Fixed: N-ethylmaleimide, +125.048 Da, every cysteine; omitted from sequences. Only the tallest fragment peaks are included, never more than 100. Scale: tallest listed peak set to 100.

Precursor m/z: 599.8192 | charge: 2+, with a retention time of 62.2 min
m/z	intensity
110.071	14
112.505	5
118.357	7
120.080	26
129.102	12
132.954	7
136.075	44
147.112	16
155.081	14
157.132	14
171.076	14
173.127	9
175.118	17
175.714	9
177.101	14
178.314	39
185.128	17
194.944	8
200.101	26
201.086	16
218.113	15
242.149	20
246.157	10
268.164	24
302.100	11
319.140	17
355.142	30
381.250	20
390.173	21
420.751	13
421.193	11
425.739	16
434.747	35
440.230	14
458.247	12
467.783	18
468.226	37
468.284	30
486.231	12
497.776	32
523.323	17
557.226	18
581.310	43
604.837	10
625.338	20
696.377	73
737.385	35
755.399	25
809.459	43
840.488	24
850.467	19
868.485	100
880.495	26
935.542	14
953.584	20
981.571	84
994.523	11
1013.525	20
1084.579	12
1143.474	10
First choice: GFNALAEHIAR, 0.99
PTMs: none
Elemental formula: C53H83N17O15
Theoretical neutral mass: 1197.6255 Da
Error: -1.3 ppm
Explained intensity: 24%
Cleavages seen: 7 of 10
Precursor neutral mass: 1197.624 Da
Order not fixed by the main ion series: G1-F2, E7-I9
Ion assignments: imm H 110.071, imm F 120.080, y1 175.118, a2 177.101, y2 246.157, b3 319.140, b4 390.173, b5-NH3 486.231, y9²⁺ 497.776, y5 625.338, y6 696.377, y7 809.459, y8 880.495

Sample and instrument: The study covers Yarrowia lipolytica and Rhodotorula toruloides. Sample details: strain: IFO0880; material: cells; method: label-free data-dependent acquisition, Orbitrap Fusion Lumos. Cleavage enzyme: trypsin. MS2 fragmentation method: HCD.